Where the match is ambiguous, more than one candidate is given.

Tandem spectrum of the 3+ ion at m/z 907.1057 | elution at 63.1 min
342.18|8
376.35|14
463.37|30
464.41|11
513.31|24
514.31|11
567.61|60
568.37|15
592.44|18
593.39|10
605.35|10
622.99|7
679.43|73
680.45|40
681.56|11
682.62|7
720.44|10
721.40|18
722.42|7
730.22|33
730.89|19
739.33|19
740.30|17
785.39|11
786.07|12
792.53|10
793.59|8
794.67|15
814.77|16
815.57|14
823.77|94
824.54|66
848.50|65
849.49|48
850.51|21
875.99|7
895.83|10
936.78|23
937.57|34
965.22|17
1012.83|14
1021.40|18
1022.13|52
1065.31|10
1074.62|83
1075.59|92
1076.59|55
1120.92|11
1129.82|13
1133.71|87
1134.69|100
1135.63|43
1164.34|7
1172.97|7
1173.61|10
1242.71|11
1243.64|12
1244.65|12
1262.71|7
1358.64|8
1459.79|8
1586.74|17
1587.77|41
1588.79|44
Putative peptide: [TMT6plex]-M[Oxidation]EVDQPEPADTQPEDISESK[TMT6plex]
Probability: 99%
Modified residues: a TMT 6/10/11-plex tag on the N-terminus, oxidation on M1 and a TMT 6/10/11-plex tag on K20
Molecular formula: C108[13C]8H185N25[15N]2O45S
Error: +0.2 ppm
Matched intensity: 44%
Cleavages seen: 12 of 19
Source protein: Histone acetyltransferase p300 (EP300, Q09472)
Location: 982-1001
Peak annotations: y(1) (376.35); y(2) (463.37); y(3) (592.44); y(4) (679.43); y(5) (792.53); y(8) (1133.71); y(8) 2+ (567.61); y(11) 2+ (739.33); y(13) 2+ (823.77); y(15) 2+ (936.78); b(3) (605.35); b(4) (720.44); b(5) (848.50); b(7) (1074.62); b(9) (1242.71); b(11) 2+ (730.22); b(12) (1586.74); b(16) 2+ (1021.40); b(19) 2+ (1172.97); y(9)-H2O (1243.64); y(11)-H2O (1459.79); y(2) isotope (464.41); y(4) isotope (680.45)

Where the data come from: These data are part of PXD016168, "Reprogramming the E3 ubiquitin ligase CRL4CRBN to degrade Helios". Species sampled: Homo sapiens. Experimental condition: run type: fraction series; strain: Jurkat; material: cells; health: T-cell acute lymphoblastic leukemia cell line; time: 4 hours; tmt channels: vehicle (DMSO) x3, ALV1 1 µM, ALV2 1 µM; fraction: 21. Digest: trypsin. Instrument: Orbitrap Fusion Lumos; fragmentation: CID. Low-resolution MS/MS; allow 0.5 m/z on fragment masses.